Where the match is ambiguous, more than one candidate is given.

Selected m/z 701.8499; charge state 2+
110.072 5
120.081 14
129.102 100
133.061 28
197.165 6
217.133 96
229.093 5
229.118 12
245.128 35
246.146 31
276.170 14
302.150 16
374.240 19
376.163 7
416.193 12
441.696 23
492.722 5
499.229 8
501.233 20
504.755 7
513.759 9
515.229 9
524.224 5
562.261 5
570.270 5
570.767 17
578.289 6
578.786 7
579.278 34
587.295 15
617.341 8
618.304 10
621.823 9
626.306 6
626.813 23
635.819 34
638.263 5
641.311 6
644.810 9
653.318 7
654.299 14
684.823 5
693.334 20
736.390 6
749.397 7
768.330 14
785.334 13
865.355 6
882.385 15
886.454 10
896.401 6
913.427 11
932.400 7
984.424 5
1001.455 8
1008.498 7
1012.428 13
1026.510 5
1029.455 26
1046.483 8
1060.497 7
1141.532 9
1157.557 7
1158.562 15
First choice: PFGNTHNNFKLN
Confidence in the match: very high
Runners-up: nothing close
Mods: none
Monoisotopic mass: 1401.6789 Da
Error: +4.5 ppm
Intensity explained: 66%
Residues whose order the peaks leave open: none
Fragment matches: 217.133: a2 | 245.128: b2 | 635.819: b11^2 | 579.278: b10^2 | 246.146: y2 | 133.061: y1 | 1029.455: b9 | 626.813: b11-H2O^2 | 441.696: b8^2 | 693.334: precursor-NH3^2 | 374.240: y3 | 570.767: b10-NH3^2 | 302.150: b3 | 1158.562: y10 | 882.385: b8 | 120.081: immonium F | 276.170: internal-FK | 654.299: b6 | 1012.428: b9-NH3 | 229.118: y2-NH3 | 416.193: b4 | 886.454: y7 | 515.229: b9^2 | 644.810: y11-NH3^2 | 1141.532: y10-NH3 | 499.229: b5-H2O | 1001.455: a9 | 376.163: b7-NH3^2 | 749.397: y6 | 1157.557: b10 | 653.318: y11^2 | 865.355: b8-NH3 | 626.306: a6 | 570.270: b10-H2O^2 | 110.072: immonium H | 229.093: internal-NN

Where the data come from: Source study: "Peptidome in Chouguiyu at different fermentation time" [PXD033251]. Biological source: Siniperca chuatsi. The study profiles the peptidome of Chouguiyu, a traditional fermented mandarin fish, after 0, 4 and 8 days of fermentation, with three samples per time point. It aims to identify ACE inhibitory peptides, their precursor proteins, and the microbes whose proteases may form them. Fish homogenised in 0.01 M HCl, ethanol precipitation of protein, desalting, lyophilisation, Oasis HLB and MCX cleanup; Easy-nLC 1200 C18 90 min gradient, Q Exactive HF-X positive mode, m/z 350-1500, data-dependent top-20 MS/MS. Conditions of this sample: material: fermented fish (Chouguiyu); treatment: spontaneous fermentation; time: 8 days fermentation; extract: peptide extract (0.01 M HCl, ethanol deproteinised). The samples were not digested with a protease. Fragmentation type: HCD.